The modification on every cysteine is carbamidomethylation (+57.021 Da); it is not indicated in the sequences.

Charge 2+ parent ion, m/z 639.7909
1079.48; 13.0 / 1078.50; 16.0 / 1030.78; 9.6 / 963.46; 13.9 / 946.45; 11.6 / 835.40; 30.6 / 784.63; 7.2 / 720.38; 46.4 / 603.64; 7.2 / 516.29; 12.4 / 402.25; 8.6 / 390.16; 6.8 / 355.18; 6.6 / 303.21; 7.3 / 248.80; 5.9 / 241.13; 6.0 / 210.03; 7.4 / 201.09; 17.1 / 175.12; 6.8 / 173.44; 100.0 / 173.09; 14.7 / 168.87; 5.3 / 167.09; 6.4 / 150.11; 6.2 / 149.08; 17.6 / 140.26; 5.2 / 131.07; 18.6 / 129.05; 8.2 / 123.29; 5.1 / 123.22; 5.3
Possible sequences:
1) AEDQDGFNLNR (0.99)
Modified residues: none
Calculated mass: 1277.5636 Da
Intensity explained: 41%
Bonds covered: 7 of 10
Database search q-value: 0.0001
Protein: Kinesin-like protein KIF27 (Kif27, Q7M6Z4)
Organism: Mus musculus
Measured neutral mass: 1277.567 Da
Order taken from the database: A1-E2, G6-F7, L9-N10
Matched peaks: [(720.38, "y6"), (835.40, "y7"), (201.09, "b2"), (1078.50, "y9"), (173.09, "a2"), (963.46, "y8"), (516.29, "y4"), (946.45, "y8-NH3"), (402.25, "y3"), (175.12, "y1")]

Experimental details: Taxon: Mus musculus. Recorded for this sample: material: testis lysate; treatment: SLX/SLXL1 antibody immunoprecipitation. The sample was digested using trypsin. These are HCD spectra.